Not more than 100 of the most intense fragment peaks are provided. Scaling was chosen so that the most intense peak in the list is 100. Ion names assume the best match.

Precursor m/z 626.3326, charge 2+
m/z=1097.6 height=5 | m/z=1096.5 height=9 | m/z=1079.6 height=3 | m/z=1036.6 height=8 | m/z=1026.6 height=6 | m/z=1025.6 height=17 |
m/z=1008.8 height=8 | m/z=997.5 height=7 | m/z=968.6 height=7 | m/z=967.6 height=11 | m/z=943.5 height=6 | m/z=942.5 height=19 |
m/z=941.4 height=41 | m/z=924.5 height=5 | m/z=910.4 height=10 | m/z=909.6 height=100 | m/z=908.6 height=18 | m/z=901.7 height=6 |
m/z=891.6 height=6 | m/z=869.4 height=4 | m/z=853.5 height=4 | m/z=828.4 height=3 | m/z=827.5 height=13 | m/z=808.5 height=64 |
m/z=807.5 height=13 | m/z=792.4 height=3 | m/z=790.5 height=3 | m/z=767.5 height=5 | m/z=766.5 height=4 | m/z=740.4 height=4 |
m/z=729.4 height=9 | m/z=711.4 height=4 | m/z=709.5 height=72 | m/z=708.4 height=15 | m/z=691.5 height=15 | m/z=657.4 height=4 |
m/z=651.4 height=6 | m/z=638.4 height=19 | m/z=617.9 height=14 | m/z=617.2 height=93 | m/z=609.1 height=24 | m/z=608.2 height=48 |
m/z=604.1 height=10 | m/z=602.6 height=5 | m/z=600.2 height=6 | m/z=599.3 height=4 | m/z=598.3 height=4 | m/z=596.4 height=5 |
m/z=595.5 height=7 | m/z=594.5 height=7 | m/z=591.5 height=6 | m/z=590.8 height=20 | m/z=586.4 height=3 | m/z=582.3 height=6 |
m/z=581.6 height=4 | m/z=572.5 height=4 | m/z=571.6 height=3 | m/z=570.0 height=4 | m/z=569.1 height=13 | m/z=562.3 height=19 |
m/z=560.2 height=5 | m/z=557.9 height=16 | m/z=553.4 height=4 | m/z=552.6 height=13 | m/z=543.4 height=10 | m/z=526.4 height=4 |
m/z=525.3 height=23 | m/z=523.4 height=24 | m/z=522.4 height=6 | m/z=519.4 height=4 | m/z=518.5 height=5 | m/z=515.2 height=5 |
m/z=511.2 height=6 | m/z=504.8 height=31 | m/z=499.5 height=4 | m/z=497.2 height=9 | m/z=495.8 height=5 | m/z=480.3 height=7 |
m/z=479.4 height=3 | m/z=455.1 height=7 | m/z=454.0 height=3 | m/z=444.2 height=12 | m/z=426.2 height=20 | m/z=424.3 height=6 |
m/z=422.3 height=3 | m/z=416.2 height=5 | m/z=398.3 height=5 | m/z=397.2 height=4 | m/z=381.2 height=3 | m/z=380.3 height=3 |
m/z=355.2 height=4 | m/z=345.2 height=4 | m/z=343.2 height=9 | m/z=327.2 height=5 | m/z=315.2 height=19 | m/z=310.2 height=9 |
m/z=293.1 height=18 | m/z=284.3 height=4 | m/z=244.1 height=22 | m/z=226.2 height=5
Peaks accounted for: {"226.2": "b3-H2O", "244.1": "b3", "315.2": "a4", "343.2": "b4", "416.2": "a5", "422.3": "y3", "426.2": "b5-H2O", "444.2": "b5", "504.8": "y9++", "523.4": "y4", "525.3": "b6-H2O", "526.4": "b6-H2O iso1", "543.4": "b6", "562.3": "y10++", "586.4": "a7", "590.8": "y11++", "617.2": "prec-H2O++", "638.4": "y5", "709.5": "y6", "711.4": "b8-H2O", "729.4": "b8", "790.5": "y7-H2O", "808.5": "y7", "891.6": "y8-H2O", "909.6": "y8", "910.4": "y8 iso1", "1079.6": "b11-H2O", "1097.6": "b11"}
Peptide candidates:
1. AGDVTVADTMK(+8)K(+8) 99%
Mods: a heavy SILAC label on K11 and a heavy SILAC label on K12 | Elemental formula: C39[13C]12H90N10[15N]4O19S | Calculated monoisotopic mass: 1250.6511 Da | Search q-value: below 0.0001 | Species: Staphylococcus aureus | Order not fixed by the main ion series: M10-K11

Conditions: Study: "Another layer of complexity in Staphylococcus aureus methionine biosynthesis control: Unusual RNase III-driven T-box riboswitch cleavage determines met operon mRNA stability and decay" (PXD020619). The sample originates from Staphylococcus aureus subsp. aureus str. Newman. enzyme=trypsin. The technique used to fragment the peptides was CID. The fragment scans are low resolution (about ±0.5 m/z).